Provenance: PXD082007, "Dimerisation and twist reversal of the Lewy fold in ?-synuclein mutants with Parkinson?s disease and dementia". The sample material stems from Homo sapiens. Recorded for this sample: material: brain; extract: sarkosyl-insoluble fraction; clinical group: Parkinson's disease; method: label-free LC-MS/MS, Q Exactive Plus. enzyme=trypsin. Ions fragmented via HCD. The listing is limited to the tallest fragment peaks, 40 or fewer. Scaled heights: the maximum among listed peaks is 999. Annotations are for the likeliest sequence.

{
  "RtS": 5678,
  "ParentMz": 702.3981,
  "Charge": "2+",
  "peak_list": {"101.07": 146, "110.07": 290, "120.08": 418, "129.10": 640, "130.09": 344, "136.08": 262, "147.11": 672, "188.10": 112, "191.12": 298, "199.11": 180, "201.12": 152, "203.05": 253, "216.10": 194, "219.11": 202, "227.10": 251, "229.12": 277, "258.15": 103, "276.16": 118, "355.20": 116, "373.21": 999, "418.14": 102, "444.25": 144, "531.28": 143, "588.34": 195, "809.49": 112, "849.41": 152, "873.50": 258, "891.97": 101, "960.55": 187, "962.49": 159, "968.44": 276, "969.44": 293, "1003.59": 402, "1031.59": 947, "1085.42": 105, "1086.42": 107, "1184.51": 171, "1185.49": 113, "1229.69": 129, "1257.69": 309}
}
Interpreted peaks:
129.10 → y1-H2O+
130.09 → y1-NH3+
136.08 → imm. Y
147.11 → y1+
199.11 → internal PE-CO
201.12 → a2+
227.10 → internal PE
229.12 → b2+
258.15 → y2-H2O+
276.16 → y2+
355.20 → y3-H2O+
373.21 → y3+
444.25 → y4+
531.28 → y5+
588.34 → y10++
960.55 → b8+
1003.59 → a9+
1031.59 → b9+
1229.69 → a11+
1257.69 → b11+
Peptide: VEIVRYISAPEK (0.99)
Modifications: none
Mass error: -0.3 ppm
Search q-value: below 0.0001
Protein match: Protein bassoon (BSN, Q9UPA5)
Species: Homo sapiens
Precursor neutral mass: 1402.782 Da
Stretches of unproven order: V1-E2, I3-I7